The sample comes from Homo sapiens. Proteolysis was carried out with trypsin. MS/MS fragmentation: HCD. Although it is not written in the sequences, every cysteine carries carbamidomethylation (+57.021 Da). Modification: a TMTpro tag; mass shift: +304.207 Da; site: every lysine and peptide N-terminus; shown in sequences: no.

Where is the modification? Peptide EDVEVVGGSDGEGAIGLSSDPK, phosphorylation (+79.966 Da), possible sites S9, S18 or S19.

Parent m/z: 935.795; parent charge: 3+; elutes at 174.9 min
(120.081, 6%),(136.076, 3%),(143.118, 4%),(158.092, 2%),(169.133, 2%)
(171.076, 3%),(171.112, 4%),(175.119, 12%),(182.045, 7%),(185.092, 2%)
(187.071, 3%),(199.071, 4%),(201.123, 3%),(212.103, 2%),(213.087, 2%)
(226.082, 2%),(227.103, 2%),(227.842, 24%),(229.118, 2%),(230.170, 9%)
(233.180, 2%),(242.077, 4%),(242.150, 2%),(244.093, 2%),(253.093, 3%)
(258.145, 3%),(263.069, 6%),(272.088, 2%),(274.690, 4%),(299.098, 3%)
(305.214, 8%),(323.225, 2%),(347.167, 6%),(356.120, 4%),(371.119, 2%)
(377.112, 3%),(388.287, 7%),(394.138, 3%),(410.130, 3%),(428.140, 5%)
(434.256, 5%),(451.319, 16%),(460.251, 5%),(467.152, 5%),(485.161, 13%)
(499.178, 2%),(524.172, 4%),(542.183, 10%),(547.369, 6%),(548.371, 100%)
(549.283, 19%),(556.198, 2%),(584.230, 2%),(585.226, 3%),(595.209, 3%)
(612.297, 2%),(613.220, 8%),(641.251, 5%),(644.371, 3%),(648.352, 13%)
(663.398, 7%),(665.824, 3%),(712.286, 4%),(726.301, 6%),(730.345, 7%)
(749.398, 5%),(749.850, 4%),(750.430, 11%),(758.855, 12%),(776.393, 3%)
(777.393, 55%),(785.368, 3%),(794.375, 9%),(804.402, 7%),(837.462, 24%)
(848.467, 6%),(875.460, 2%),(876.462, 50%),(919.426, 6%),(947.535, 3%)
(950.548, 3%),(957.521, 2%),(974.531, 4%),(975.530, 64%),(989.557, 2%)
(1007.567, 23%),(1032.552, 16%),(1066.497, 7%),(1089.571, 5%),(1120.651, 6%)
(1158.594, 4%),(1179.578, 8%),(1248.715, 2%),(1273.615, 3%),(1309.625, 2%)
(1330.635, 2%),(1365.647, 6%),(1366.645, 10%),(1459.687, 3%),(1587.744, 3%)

Ion evidence (y5 at 837.462, y7 at 1007.567 and y8 at 1120.651) fits S9, not S18. Modification at S9 explains y4 at 750.430, y5 at 837.462 and y7 at 1007.567; modification at S19 does not. The residue carrying it is S9: EDVEVVGGS[+79.9663]DGEGAIGLSSDPK.

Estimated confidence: 0.99
Annotated peaks: 548.371 y2, 975.530 b6, 777.393 b4, 876.462 b5, 837.462 y5, 1007.567 y7, 549.283 b2, 451.319 y1, 1032.552 b7, 648.352 b3, 750.430 y4, 305.214 cleaved tag, 663.398 y3, 848.467 a5, 1120.651 y8, 749.398 a4, 434.256 b1, 1089.571 b8, 171.112 internal IG, 1158.594 b9-H3PO4, 143.118 internal IG-CO, 274.690 y2++, 950.548 y6, 1587.744 b14-H3PO4, 187.071 internal GE, 947.535 a6, 258.145 internal GLS, 1459.687 b12-H3PO4, 1273.615 b10-H3PO4, 201.123 internal LS, 213.087 internal DP, 1248.715 y10, 226.082 internal GEG-H2O, 185.092 internal DP-CO, 244.093 internal GEG, 989.557 y7-H2O, 957.521 b6-H2O, 242.150 internal GAI, 1330.635 b11-H3PO4, 229.118 internal VE